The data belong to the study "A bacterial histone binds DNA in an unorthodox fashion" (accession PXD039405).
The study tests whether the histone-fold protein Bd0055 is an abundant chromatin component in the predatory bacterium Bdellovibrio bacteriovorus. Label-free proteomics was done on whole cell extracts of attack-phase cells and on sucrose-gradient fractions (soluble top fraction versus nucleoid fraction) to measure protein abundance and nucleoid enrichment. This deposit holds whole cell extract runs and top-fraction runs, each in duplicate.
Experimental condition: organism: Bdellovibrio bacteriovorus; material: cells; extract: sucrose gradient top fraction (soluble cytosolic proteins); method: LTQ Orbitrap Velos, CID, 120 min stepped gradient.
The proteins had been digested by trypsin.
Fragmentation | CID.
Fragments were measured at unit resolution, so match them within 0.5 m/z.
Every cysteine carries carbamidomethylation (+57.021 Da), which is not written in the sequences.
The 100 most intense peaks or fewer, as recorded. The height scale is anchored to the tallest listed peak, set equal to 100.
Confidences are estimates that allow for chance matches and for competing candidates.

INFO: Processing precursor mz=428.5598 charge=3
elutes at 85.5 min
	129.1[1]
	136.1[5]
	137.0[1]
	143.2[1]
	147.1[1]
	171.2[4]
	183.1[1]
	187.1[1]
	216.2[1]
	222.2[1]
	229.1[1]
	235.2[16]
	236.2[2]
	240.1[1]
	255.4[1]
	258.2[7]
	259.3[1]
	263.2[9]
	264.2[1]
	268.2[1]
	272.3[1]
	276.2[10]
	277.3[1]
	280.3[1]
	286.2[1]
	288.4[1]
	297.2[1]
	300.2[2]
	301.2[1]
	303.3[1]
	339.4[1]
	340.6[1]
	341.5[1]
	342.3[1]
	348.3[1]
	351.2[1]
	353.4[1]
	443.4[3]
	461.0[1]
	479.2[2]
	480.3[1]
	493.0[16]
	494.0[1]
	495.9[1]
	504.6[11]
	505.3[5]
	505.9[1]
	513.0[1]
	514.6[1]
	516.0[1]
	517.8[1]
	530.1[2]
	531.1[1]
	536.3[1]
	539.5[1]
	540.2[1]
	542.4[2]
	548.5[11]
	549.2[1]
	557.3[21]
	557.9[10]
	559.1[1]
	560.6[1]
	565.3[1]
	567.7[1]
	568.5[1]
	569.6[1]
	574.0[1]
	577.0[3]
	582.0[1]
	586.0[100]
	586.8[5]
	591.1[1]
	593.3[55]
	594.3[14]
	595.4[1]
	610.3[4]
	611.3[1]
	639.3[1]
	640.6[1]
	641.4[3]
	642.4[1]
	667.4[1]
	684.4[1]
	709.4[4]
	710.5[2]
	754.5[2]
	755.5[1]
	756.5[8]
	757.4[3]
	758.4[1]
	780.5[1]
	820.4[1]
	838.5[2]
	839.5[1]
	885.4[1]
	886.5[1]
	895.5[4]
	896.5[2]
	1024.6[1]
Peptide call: LGEVMLHIDEK
Posterior probability: 99%
Modifications: none; Molecular formula: C56H94N14O18S; Share of listed intensity explained: 48%; Taxon: Bdellovibrio bacteriovorus; Neutral mass: 1282.658 Da
Peak annotations: 276.2 = y2, 641.4 = y5, 443.4 = y7++, 493.0 = y8++, 557.3 = y9++, 586.0 = y10++, 171.2 = b2, 300.2 = b3, 504.6 = b9++, 258.2 = y2-H2O, 548.5 = y9-H2O++, 577.0 = y10-H2O++, 642.4 = y5 13C